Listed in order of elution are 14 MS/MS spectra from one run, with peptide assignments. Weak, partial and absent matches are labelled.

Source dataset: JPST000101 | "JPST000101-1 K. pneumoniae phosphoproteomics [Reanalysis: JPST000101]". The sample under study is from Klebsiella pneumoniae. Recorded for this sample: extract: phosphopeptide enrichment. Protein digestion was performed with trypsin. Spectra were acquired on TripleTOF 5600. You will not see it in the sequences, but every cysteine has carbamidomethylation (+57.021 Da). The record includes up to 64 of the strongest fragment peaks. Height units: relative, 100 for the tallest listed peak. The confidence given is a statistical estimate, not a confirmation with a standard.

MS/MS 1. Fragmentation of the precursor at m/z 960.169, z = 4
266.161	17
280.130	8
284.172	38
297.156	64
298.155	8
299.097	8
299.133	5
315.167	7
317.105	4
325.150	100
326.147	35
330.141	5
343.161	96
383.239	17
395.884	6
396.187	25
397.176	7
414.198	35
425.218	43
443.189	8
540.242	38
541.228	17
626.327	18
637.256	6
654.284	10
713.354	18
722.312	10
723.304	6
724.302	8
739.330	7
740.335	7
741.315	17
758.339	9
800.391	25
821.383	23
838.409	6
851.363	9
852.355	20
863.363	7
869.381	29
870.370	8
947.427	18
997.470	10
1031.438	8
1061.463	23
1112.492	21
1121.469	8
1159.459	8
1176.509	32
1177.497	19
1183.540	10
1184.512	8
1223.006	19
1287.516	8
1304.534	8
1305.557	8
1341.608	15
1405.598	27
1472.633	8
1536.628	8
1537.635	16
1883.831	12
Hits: {"ENVAPNNVDNSQINSGSGGTTGSTMTQDNM[+15.9949]SSNEVHK": "90%"}
Bond coverage: 16 of 36; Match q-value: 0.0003; Protein match: Putative homeobox protein (FME62_09190, A0A1B2ZHX9)
Annotated peaks:
266.161	17	y2-H2O
280.130	8	none
284.172	38	y2
297.156	64	none
298.155	8	none
299.097	8	none
299.133	5	none
315.167	7	a3
317.105	4	none
325.150	100	b3-H2O
326.147	35	PNN internal
330.141	5	NSQ internal
343.161	96	b3
383.239	17	y3
395.884	6	none
396.187	25	b4-H2O
397.176	7	b4-NH3
414.198	35	b4
425.218	43	none
443.189	8	NNVD internal
540.242	38	PNNVD internal
541.228	17	none
626.327	18	y5
637.256	6	none
654.284	10	PNNVDN internal
713.354	18	y6
722.312	10	b7-NH3
723.304	6	none
724.302	8	none
739.330	7	b7
740.335	7	none
741.315	17	none
758.339	9	none
800.391	25	y7
821.383	23	b8-NH3
838.409	6	b8
851.363	9	none
852.355	20	none
863.363	7	none
869.381	29	none
870.370	8	none
947.427	18	y8
997.470	10	y9-CH4SO
1031.438	8	none
1061.463	23	y9
1112.492	21	y10-CH4SO
1121.469	8	y22++
1159.459	8	y10-NH3
1176.509	32	y10
1177.497	19	none
1183.540	10	none
1184.512	8	none
1223.006	19	none
1287.516	8	y11-NH3
1304.534	8	y11
1305.557	8	none
1341.608	15	y12-CH4SO
1405.598	27	y12
1472.633	8	y13-CH4SO
1536.628	8	y13
1537.635	16	none
1883.831	12	none

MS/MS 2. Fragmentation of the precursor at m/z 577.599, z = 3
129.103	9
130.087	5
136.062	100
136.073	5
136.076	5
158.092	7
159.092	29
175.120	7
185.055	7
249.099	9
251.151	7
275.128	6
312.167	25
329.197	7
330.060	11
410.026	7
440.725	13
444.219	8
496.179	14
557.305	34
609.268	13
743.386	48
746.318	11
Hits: {"DDQHLHHWLDMGAR": "90%"}
Bond coverage: 5 of 13; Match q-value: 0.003; Protein match: Putative urocanase (hutU_3, A0A2X3ETN1)
Annotated peaks:
129.103	9	none
130.087	5	none
136.062	100	none
136.073	5	none
136.076	5	none
158.092	7	y1-NH3
159.092	29	W immonium
175.120	7	y1
185.055	7	none
249.099	9	none
251.151	7	none
275.128	6	y5++
312.167	25	none
329.197	7	none
330.060	11	none
410.026	7	none
440.725	13	none
444.219	8	none
496.179	14	b4
557.305	34	none
609.268	13	b5
743.386	48	none
746.318	11	b6

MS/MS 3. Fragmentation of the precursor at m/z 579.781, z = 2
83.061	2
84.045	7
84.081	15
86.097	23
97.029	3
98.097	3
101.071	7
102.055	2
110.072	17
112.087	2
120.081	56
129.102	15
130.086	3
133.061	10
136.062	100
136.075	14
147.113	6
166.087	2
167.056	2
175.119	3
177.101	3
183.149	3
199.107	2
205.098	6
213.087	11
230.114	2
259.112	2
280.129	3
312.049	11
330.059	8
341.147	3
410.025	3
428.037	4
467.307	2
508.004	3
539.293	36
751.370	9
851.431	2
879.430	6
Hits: {"RLGPDPDQFGG": "90%"}
Bond coverage: 4 of 10; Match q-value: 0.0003
Annotated peaks:
83.061	2	none
84.045	7	Q-NH3 immonium
84.081	15	none
86.097	23	L/I immonium
97.029	3	none
98.097	3	none
101.071	7	Q immonium
102.055	2	none
110.072	17	none
112.087	2	R-NH3 immonium
120.081	56	F immonium
129.102	15	none
130.086	3	none
133.061	10	y2
136.062	100	none
136.075	14	none
147.113	6	none
166.087	2	none
167.056	2	none
175.119	3	none
177.101	3	none
183.149	3	none
199.107	2	none
205.098	6	none
213.087	11	none
230.114	2	none
259.112	2	none
280.129	3	y3
312.049	11	none
330.059	8	none
341.147	3	PDQ internal
410.025	3	none
428.037	4	none
467.307	2	none
508.004	3	none
539.293	36	b5
751.370	9	b7
851.431	2	a8
879.430	6	b8

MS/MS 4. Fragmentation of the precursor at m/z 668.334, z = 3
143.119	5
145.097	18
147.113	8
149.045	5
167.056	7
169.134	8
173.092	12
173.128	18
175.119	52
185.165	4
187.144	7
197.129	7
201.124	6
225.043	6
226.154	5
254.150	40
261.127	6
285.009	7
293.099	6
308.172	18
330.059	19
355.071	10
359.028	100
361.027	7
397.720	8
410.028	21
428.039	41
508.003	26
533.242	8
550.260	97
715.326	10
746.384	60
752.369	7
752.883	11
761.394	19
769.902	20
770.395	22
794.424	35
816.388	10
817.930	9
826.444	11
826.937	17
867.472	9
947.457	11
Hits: {"AT[+79.9663]VLGHIQRGGSPVPYDR": "90%"}
Bond coverage: 6 of 17; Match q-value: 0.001; Protein match: ATP-dependent 6-phosphofructokinase (pfkA, A6TGB8)
Annotated peaks:
143.119	5	none
145.097	18	none
147.113	8	none
149.045	5	none
167.056	7	none
169.134	8	PV-CO internal
173.092	12	none
173.128	18	none
175.119	52	y1
185.165	4	none
187.144	7	none
197.129	7	PV internal
201.124	6	none
225.043	6	none
226.154	5	none
254.150	40	b3-H3PO4
261.127	6	none
285.009	7	none
293.099	6	none
308.172	18	LGH internal
330.059	19	none
355.071	10	none
359.028	100	none
361.027	7	none
397.720	8	none
410.028	21	none
428.039	41	none
508.003	26	none
533.242	8	y4-NH3
550.260	97	y4
715.326	10	none
746.384	60	y6
752.369	7	none
752.883	11	none
761.394	19	y14-NH3++
769.902	20	y14++
770.395	22	none
794.424	35	none
816.388	10	y7-NH3
817.930	9	y15-NH3++
826.444	11	y15++
826.937	17	none
867.472	9	y16-NH3++
947.457	11	y9

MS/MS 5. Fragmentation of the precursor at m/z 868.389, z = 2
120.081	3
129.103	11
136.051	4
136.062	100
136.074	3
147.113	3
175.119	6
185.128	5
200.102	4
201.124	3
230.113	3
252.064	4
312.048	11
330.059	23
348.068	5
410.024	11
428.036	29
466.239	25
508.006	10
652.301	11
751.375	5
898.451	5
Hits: {"IAAQSES[+79.9663]AFVADGYAR": "45%", "IAAQS[+79.9663]ESAFVADGYAR": "40%"}
The site of the modification is ambiguous.
Annotated peaks under the best match:
120.081	3	F immonium
129.103	11	none
136.051	4	none
136.062	100	none
136.074	3	Y immonium
147.113	3	none
175.119	6	y1
185.128	5	b2
200.102	4	none
201.124	3	none
230.113	3	none
252.064	4	none
312.048	11	none
330.059	23	none
348.068	5	none
410.024	11	none
428.036	29	none
466.239	25	y4
508.006	10	none
652.301	11	y6
751.375	5	y7
898.451	5	y8

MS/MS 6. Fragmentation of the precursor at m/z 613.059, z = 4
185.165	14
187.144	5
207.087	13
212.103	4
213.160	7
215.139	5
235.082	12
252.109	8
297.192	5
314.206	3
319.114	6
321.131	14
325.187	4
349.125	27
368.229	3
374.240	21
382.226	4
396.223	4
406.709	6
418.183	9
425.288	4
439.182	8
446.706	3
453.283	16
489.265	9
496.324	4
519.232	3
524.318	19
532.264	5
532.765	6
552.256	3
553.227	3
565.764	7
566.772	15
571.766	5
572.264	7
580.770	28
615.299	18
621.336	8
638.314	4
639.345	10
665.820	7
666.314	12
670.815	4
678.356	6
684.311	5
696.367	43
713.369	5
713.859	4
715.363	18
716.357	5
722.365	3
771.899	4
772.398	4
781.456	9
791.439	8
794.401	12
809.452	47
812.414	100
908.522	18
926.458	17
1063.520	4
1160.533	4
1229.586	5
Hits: {"KGGPLADGIVITPS[+79.9663]HNPPEDGGIK": "85%", "KGGPLADGIVIT[+79.9663]PSHNPPEDGGIK": "10%"}
The site of the modification is ambiguous.
Bond coverage: 12 of 23; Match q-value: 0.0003
Annotated peaks under the best match:
185.165	14	IV-CO internal
187.144	5	IT-CO internal
207.087	13	none
212.103	4	NP internal
213.160	7	IV internal
215.139	5	IT internal
235.082	12	none
252.109	8	HN internal
297.192	5	none
314.206	3	VIT internal
319.114	6	none
321.131	14	none
325.187	4	GGPL internal
349.125	27	none
368.229	3	none
374.240	21	y4
382.226	4	none
396.223	4	b9-H2O++
406.709	6	y8++
418.183	9	none
425.288	4	a5
439.182	8	PPED internal
446.706	3	none
453.283	16	b5
489.265	9	y5
496.324	4	a6
519.232	3	none
524.318	19	b6
532.264	5	y10++
532.765	6	y10++ 13C
552.256	3	none
553.227	3	PPEDGG internal
565.764	7	none
566.772	15	y11-H3PO4++
571.766	5	none
572.264	7	none
580.770	28	none
615.299	18	y12-H3PO4++
621.336	8	b7-H2O
638.314	4	none
639.345	10	b7
665.820	7	y13-H3PO4++
666.314	12	y19+++
670.815	4	none
678.356	6	b8-H2O
684.311	5	none
696.367	43	b8
713.369	5	none
713.859	4	none
715.363	18	y7
716.357	5	none
722.365	3	y14-H3PO4++
771.899	4	y15-H3PO4++
772.398	4	y15-H3PO4++ 13C
781.456	9	a9
791.439	8	b9-H2O
794.401	12	y8-H2O
809.452	47	b9
812.414	100	y8
908.522	18	b10
926.458	17	y9
1063.520	4	y10
1160.533	4	none
1229.586	5	y12-H3PO4

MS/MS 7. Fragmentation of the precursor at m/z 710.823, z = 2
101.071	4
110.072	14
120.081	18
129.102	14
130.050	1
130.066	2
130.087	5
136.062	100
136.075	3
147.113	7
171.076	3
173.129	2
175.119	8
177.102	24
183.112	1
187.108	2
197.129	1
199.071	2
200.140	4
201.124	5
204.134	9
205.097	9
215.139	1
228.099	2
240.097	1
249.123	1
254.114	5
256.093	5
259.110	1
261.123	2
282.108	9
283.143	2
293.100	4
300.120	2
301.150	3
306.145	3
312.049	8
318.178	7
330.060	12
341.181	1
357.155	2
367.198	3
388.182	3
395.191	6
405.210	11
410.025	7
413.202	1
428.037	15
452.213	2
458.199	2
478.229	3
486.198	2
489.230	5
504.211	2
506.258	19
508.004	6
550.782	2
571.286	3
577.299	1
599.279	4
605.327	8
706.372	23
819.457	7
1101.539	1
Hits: {"GFTS[+79.9663]EITVTSNGK": "95%"}
Bond coverage: 10 of 12; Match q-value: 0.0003; Protein match: Phosphocarrier protein HPr (ptsH, P16481)
Annotated peaks:
101.071	4	none
110.072	14	none
120.081	18	F immonium
129.102	14	y1-H2O
130.050	1	none
130.066	2	none
130.087	5	y1-NH3
136.062	100	none
136.075	3	none
147.113	7	y1
171.076	3	none
173.129	2	none
175.119	8	none
177.102	24	a2
183.112	1	none
187.108	2	y2-NH3
197.129	1	none
199.071	2	none
200.140	4	none
201.124	5	none
204.134	9	y2
205.097	9	b2
215.139	1	none
228.099	2	none
240.097	1	none
249.123	1	none
254.114	5	none
256.093	5	none
259.110	1	none
261.123	2	none
282.108	9	none
283.143	2	none
293.100	4	none
300.120	2	none
301.150	3	y3-NH3
306.145	3	b3
312.049	8	none
318.178	7	y3
330.060	12	none
341.181	1	none
357.155	2	none
367.198	3	none
388.182	3	y4-NH3
395.191	6	none
405.210	11	y4
410.025	7	none
413.202	1	none
428.037	15	none
452.213	2	none
458.199	2	none
478.229	3	none
486.198	2	none
489.230	5	y5-NH3
504.211	2	b5-H3PO4
506.258	19	y5
508.004	6	none
550.782	2	none
571.286	3	none
577.299	1	none
599.279	4	none
605.327	8	y6
706.372	23	y7
819.457	7	y8
1101.539	1	none

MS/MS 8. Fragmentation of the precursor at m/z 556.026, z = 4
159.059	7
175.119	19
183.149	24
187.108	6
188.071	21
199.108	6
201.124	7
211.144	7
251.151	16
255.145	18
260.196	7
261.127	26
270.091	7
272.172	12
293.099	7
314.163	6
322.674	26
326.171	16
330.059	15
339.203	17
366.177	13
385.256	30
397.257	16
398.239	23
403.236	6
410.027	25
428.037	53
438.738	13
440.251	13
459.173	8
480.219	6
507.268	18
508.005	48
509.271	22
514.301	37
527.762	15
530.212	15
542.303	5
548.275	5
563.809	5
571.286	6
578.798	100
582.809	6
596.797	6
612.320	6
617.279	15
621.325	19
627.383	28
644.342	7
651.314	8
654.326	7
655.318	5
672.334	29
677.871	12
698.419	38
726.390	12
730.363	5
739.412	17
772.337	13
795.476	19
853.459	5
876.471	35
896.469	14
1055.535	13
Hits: {"TPLQS[+79.9663]YPLDIHHVQDHLK": "80%", "T[+79.9663]PLQSYPLDIHHVQDHLK": "10%", "TPLQSY[+79.9663]PLDIHHVQDHLK": "10%"}
The site of the modification is ambiguous.
Annotated peaks under the best match:
159.059	7	none
175.119	19	none
183.149	24	none
187.108	6	none
188.071	21	none
199.108	6	b2
201.124	7	none
211.144	7	none
251.151	16	none
255.145	18	none
260.196	7	y2
261.127	26	none
270.091	7	none
272.172	12	none
293.099	7	none
314.163	6	none
322.674	26	none
326.171	16	PLD internal
330.059	15	none
339.203	17	PLQ internal
366.177	13	DIH internal
385.256	30	none
397.257	16	y3
398.239	23	none
403.236	6	none
410.027	25	none
428.037	53	none
438.738	13	y7++
440.251	13	b4
459.173	8	none
480.219	6	HVQD internal
507.268	18	y8++
508.005	48	none
509.271	22	b5-H3PO4
514.301	37	none
527.762	15	none
530.212	15	none
542.303	5	none
548.275	5	none
563.809	5	y9++
571.286	6	none
578.798	100	none
582.809	6	none
596.797	6	none
612.320	6	y10-H2O++
617.279	15	none
621.325	19	y10++
627.383	28	none
644.342	7	none
651.314	8	none
654.326	7	none
655.318	5	none
672.334	29	b6-H3PO4
677.871	12	y11++
698.419	38	none
726.390	12	y12++
730.363	5	none
739.412	17	y6
772.337	13	none
795.476	19	none
853.459	5	none
876.471	35	y7
896.469	14	none
1055.535	13	none

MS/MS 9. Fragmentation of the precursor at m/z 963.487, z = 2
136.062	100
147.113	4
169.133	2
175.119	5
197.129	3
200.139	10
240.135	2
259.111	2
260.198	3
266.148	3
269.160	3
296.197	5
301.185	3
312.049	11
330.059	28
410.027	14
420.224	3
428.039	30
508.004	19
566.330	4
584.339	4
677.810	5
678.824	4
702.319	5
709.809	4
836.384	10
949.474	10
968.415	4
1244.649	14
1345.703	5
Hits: {"AKS[+79.9663]TLTPVVISNMDEIK": "70%", "AKST[+79.9663]LTPVVISNMDEIK": "20%", "AKSTLT[+79.9663]PVVISNMDEIK": "5%"}
The site of the modification is ambiguous.
Protein match: PTS system glucose-specific EIIA component (crr, W9BB51)
Annotated peaks under the best match:
136.062	100	none
147.113	4	y1
169.133	2	none
175.119	5	none
197.129	3	none
200.139	10	b2
240.135	2	none
259.111	2	none
260.198	3	y2
266.148	3	none
269.160	3	b3-H3PO4
296.197	5	none
301.185	3	none
312.049	11	none
330.059	28	none
410.027	14	none
420.224	3	none
428.039	30	none
508.004	19	none
566.330	4	none
584.339	4	b6-H3PO4
677.810	5	none
678.824	4	none
702.319	5	none
709.809	4	none
836.384	10	y7
949.474	10	y8
968.415	4	none
1244.649	14	y11
1345.703	5	y12

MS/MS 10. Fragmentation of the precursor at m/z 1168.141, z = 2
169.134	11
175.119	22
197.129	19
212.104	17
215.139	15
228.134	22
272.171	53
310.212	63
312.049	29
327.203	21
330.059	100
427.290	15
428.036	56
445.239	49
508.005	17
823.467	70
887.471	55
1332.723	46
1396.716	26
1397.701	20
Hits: {"LTLVQVVDAPGQVQPM[+15.9949]VVSPNK": "60%", "anything else": "40%"}
Annotated peaks:
169.134	11	none
175.119	22	none
197.129	19	b2-H2O
212.104	17	none
215.139	15	b2
228.134	22	none
272.171	53	none
310.212	63	b3-H2O
312.049	29	none
327.203	21	VQV internal
330.059	100	none
427.290	15	b4
428.036	56	none
445.239	49	y4
508.005	17	none
823.467	70	y8-CH4SO
887.471	55	y8
1332.723	46	y13-CH4SO
1396.716	26	y13
1397.701	20	none

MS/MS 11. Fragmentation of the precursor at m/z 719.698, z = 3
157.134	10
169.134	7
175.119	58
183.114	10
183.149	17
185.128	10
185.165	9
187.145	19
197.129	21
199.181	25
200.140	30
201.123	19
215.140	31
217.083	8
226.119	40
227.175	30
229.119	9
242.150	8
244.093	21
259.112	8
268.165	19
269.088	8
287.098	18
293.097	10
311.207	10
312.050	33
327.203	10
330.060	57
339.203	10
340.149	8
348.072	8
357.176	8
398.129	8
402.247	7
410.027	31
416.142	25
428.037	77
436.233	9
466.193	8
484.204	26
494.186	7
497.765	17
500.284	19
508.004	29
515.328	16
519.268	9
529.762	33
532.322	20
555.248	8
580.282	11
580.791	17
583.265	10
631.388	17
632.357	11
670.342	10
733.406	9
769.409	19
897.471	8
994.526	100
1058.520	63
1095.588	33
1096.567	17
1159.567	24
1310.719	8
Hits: {"DGNELLAATITPQHLM[+15.9949]FNR": "90%"}
Bond coverage: 7 of 18; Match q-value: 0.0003; Protein match: Dihydroorotase (pyrC, A6T7D6)
Annotated peaks:
157.134	10	none
169.134	7	none
175.119	58	y1
183.114	10	none
183.149	17	none
185.128	10	none
185.165	9	none
187.145	19	none
197.129	21	none
199.181	25	none
200.140	30	none
201.123	19	none
215.140	31	none
217.083	8	none
226.119	40	none
227.175	30	none
229.119	9	none
242.150	8	none
244.093	21	none
259.112	8	none
268.165	19	none
269.088	8	b3-H2O
287.098	18	b3
293.097	10	none
311.207	10	none
312.050	33	none
327.203	10	none
330.060	57	none
339.203	10	none
340.149	8	none
348.072	8	none
357.176	8	NEL internal
398.129	8	b4-H2O
402.247	7	none
410.027	31	none
416.142	25	b4
428.037	77	none
436.233	9	y3
466.193	8	none
484.204	26	none
494.186	7	none
497.765	17	y8-CH4SO++
500.284	19	none
508.004	29	none
515.328	16	none
519.268	9	y4-CH4SO
529.762	33	y8++
532.322	20	none
555.248	8	none
580.282	11	y9++
580.791	17	none
583.265	10	y4
631.388	17	none
632.357	11	none
670.342	10	none
733.406	9	none
769.409	19	y6-CH4SO
897.471	8	y7-CH4SO
994.526	100	y8-CH4SO
1058.520	63	y8
1095.588	33	none
1096.567	17	none
1159.567	24	y9
1310.719	8	none

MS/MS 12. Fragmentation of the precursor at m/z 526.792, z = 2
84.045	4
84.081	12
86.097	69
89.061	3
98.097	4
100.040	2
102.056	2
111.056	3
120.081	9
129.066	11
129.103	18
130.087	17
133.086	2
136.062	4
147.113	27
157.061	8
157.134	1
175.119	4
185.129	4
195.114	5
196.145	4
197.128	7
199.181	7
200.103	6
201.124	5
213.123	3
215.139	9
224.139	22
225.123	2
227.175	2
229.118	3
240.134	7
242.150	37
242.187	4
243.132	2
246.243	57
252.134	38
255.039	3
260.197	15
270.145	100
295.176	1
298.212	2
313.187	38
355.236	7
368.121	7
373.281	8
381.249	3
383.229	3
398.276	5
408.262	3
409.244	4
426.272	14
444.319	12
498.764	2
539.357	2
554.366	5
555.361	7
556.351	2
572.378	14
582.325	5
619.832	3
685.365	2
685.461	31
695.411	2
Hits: {"SS[+79.9663]LIQALLK": "75%", "S[+79.9663]SLIQALLK": "20%"}
The site of the modification is ambiguous.
Annotated peaks under the best match:
84.045	4	Q-NH3 immonium
84.081	12	K-NH3 immonium
86.097	69	L/I immonium
89.061	3	none
98.097	4	none
100.040	2	none
102.056	2	none
111.056	3	none
120.081	9	none
129.066	11	none
129.103	18	y1-H2O
130.087	17	y1-NH3
133.086	2	none
136.062	4	none
147.113	27	y1
157.061	8	b2-H3PO4
157.134	1	AL-CO internal
175.119	4	none
185.129	4	AL internal
195.114	5	none
196.145	4	none
197.128	7	none
199.181	7	LI-CO internal
200.103	6	QA internal
201.124	5	none
213.123	3	none
215.139	9	none
224.139	22	none
225.123	2	none
227.175	2	LI internal
229.118	3	none
240.134	7	none
242.150	37	IQ internal
242.187	4	y2-H2O
243.132	2	none
246.243	57	none
252.134	38	none
255.039	3	b2
260.197	15	y2
270.145	100	b3-H3PO4
295.176	1	none
298.212	2	ALL internal
313.187	38	IQA internal
355.236	7	LIQ internal
368.121	7	b3
373.281	8	y3
381.249	3	none
383.229	3	b4-H3PO4
398.276	5	none
408.262	3	none
409.244	4	none
426.272	14	LIQA internal
444.319	12	y4
498.764	2	none
539.357	2	none
554.366	5	none
555.361	7	none
556.351	2	none
572.378	14	y5
582.325	5	b6-H3PO4
619.832	3	none
685.365	2	none
685.461	31	y6
695.411	2	b7-H3PO4

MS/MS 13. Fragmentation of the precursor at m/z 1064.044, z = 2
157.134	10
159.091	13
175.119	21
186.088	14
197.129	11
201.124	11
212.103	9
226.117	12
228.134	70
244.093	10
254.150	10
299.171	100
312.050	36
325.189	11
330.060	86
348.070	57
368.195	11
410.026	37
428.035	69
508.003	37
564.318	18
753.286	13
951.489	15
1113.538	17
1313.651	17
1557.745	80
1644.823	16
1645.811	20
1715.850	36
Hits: {"INAIASPFAEYASLDELFR": "90%"}
Bond coverage: 8 of 18; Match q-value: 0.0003
Annotated peaks:
157.134	10	none
159.091	13	none
175.119	21	y1
186.088	14	NA internal
197.129	11	none
201.124	11	SL internal
212.103	9	none
226.117	12	none
228.134	70	b2
244.093	10	none
254.150	10	none
299.171	100	b3
312.050	36	none
325.189	11	none
330.060	86	none
348.070	57	none
368.195	11	none
410.026	37	none
428.035	69	none
508.003	37	none
564.318	18	y4
753.286	13	none
951.489	15	none
1113.538	17	y9
1313.651	17	y11
1557.745	80	y13
1644.823	16	none
1645.811	20	none
1715.850	36	y15

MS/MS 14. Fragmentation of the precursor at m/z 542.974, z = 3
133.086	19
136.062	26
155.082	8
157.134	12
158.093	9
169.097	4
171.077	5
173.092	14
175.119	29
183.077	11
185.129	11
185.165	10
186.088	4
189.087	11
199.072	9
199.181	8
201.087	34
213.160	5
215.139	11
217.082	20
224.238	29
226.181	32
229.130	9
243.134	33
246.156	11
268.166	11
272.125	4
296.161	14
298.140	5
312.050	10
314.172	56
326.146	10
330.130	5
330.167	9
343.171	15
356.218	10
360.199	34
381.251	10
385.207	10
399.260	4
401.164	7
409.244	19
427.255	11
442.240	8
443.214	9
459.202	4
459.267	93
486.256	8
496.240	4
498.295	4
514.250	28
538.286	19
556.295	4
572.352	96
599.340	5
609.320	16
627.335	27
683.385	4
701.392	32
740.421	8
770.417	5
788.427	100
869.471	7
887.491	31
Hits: {"EAIIEAIVSEIVNAR": "99%"}
Bond coverage: 13 of 14; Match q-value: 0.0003
Annotated peaks:
133.086	19	none
136.062	26	none
155.082	8	none
157.134	12	AI-CO internal
158.093	9	y1-NH3
169.097	4	none
171.077	5	none
173.092	14	a2
175.119	29	y1
183.077	11	b2-H2O
185.129	11	AI internal
185.165	10	IV-CO internal
186.088	4	NA internal
189.087	11	SE-CO internal
199.072	9	SE-H2O internal
199.181	8	none
201.087	34	b2
213.160	5	IV internal
215.139	11	IE-CO internal
217.082	20	SE internal
224.238	29	none
226.181	32	none
229.130	9	y2-NH3
243.134	33	IE internal
246.156	11	y2
268.166	11	none
272.125	4	none
296.161	14	b3-H2O
298.140	5	none
312.050	10	none
314.172	56	b3
326.146	10	none
330.130	5	none
330.167	9	SEI internal
343.171	15	y3-NH3
356.218	10	IIE internal
360.199	34	y3
381.251	10	none
385.207	10	none
399.260	4	a4
401.164	7	none
409.244	19	b4-H2O
427.255	11	b4
442.240	8	y4-NH3
443.214	9	none
459.202	4	none
459.267	93	y4
486.256	8	none
496.240	4	none
498.295	4	none
514.250	28	none
538.286	19	b5-H2O
556.295	4	b5
572.352	96	y5
599.340	5	a6
609.320	16	b6-H2O
627.335	27	b6
683.385	4	y6-H2O
701.392	32	y6
740.421	8	b7
770.417	5	y7-H2O
788.427	100	y7
869.471	7	none
887.491	31	y8